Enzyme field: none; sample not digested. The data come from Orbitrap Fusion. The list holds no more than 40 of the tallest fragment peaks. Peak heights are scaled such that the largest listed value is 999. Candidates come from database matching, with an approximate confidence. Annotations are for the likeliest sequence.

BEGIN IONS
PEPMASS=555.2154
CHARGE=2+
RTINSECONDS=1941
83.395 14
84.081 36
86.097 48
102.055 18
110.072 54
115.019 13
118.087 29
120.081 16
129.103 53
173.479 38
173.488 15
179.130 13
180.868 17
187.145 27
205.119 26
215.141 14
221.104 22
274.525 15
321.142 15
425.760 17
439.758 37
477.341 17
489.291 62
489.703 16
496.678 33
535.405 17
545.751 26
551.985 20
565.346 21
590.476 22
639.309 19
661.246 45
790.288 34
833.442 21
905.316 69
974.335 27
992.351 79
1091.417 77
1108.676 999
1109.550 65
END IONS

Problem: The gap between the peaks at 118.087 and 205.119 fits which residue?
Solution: For a gap of 87.032, the match is serine (S), with residue mass 87.032.

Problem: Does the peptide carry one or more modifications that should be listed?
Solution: Yes; oxidation on M2.

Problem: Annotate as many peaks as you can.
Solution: [(118.087, "y1 +V"), (205.119, "y2 +S"), (661.246, "b5"), (790.288, "b6 +E"), (905.316, "b7 +D"), (992.351, "b8 +S"), (496.678, "b8++"), (221.104, "b2-CH4SO"), (974.335, "b8-H2O"), (102.055, "immonium E"), (110.072, "immonium H"), (120.081, "immonium F")]

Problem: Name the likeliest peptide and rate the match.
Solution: HM[+15.9949]FNDEDSV
Reliability: confident

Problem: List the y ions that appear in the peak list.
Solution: y1 and y2.

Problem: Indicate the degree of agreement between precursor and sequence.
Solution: The mass error is +2.8 ppm, as the calculated m/z is 555.2138.

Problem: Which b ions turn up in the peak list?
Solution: b5, b6, b7 and b8.